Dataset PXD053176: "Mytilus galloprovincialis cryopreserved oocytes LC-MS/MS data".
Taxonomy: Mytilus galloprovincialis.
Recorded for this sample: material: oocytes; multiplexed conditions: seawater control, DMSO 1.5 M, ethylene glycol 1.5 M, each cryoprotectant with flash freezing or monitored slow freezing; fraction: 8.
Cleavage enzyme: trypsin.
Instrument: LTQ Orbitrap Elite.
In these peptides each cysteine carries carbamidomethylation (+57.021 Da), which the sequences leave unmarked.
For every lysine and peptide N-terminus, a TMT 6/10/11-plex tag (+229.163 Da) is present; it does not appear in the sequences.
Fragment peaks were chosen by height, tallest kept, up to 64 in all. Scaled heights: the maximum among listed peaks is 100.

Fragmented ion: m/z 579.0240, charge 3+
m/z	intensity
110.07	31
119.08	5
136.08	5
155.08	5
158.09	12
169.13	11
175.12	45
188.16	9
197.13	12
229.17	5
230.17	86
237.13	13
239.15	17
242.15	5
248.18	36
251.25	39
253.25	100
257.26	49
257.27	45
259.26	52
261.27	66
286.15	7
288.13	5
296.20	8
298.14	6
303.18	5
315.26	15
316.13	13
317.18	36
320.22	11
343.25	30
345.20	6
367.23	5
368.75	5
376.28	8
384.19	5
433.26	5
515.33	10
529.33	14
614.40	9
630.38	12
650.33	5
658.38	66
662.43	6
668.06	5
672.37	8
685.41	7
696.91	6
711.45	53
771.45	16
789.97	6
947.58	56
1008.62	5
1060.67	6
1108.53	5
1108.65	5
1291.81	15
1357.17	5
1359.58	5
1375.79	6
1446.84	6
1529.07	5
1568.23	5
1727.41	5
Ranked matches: {"IWEIPRPVVLQR": "99%"}
Elemental formula: C79[13C]4H136N21[15N]O18; Theoretical neutral mass: 1734.0507 Da; Precursor mass error: -0.3 ppm; Matched intensity: 39%; Backbone bonds with an ion: 8 of 11; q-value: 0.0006; Organism: Mytilus galloprovincialis; Precursor neutral mass: 1734.050 Da; Order taken from the database: I4-R6, V9-L10
Fragment assignments: 158.09 = y1-NH3 | 175.12 = y1 | 230.17 = cleaved tag | 286.15 = y2-NH3 | 296.20 = int. PVV | 303.18 = y2 | 315.26 = a1 | 343.25 = b1 | 515.33 = y4 | 529.33 = b2 | 614.40 = y5 | 630.38 = a3 | 658.38 = b3 | 662.43 = int. PRPVVL | 696.91 = y11++ | 711.45 = y6 | 947.58 = y8-NH3 | 1060.67 = y9-NH3 | 1375.79 = y11-NH3